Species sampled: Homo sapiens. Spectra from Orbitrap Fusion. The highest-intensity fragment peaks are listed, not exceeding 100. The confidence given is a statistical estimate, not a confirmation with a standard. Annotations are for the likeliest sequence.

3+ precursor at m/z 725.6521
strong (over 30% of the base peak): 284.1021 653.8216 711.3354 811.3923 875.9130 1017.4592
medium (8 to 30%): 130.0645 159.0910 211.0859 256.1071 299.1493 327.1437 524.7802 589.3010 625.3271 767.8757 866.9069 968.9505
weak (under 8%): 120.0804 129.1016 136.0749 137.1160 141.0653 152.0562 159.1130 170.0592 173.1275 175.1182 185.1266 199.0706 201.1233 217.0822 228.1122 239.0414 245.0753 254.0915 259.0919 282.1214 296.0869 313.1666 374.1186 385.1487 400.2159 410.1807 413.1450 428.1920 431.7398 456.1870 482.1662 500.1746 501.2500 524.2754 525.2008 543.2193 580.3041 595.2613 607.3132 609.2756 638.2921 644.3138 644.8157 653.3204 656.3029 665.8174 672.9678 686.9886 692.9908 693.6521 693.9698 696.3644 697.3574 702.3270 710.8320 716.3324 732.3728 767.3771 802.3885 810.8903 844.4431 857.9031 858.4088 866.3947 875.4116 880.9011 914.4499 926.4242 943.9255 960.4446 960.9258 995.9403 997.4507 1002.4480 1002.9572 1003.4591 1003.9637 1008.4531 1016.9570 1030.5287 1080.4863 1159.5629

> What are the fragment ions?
{"185.1266": "y(1)+ +R(+10.01)", "400.2159": "y(4)+ +AGS", "625.3271": "y(6)+ +PQ", "313.1666": "y(6)++", "696.3644": "y(7)+ +A", "431.7398": "y(8)++ +R(+10.01)", "524.7802": "y(9)++ +W", "589.3010": "y(10)++ +E", "653.8216": "y(11)++ +E", "711.3354": "y(12)++ +D", "767.8757": "y(13)++ +L", "811.3923": "y(14)++ +S", "875.9130": "y(15)++ +E", "968.9505": "y(16)++ +W", "239.0414": "b(2)+ +AS(+79.97)", "607.3132": "y(6)-H2O+", "644.8157": "y(11)-H2O++", "702.3270": "y(12)-H2O++", "802.3885": "y(14)-H2O++", "866.9069": "y(15)-H2O++", "960.4446": "y(16)-NH3++", "1003.4591": "y(17)-H3PO4++", "141.0653": "b(2)-H3PO4+", "327.1437": "b(3)-H3PO4+", "456.1870": "b(4)-H3PO4+", "543.2193": "b(5)-H3PO4+", "656.3029": "b(6)-H3PO4+", "692.9908": "precursor-H3PO4+++", "173.1275": "SL-CO internal", "199.0706": "ES-H2O internal", "201.1233": "SL internal", "217.0822": "ES internal", "245.0753": "DE internal", "259.0919": "EE internal", "374.1186": "DEE internal", "159.0910": "imm W", "697.3574": "y(7)+ M+1", "1003.9637": "y(17)-H3PO4++ M+1"}

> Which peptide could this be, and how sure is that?
AS(+79.97)WESLDEEWR(+10.01)APQAGSR(+10.01) (prob. 99%)

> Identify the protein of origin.
Cdc42 effector protein 1 (CDC42EP1, Q00587), residues 349 to 366.

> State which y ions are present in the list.
y1, y4, y6, y7, y8, y9, y10, y11, y12, y13, y14, y15 and y16.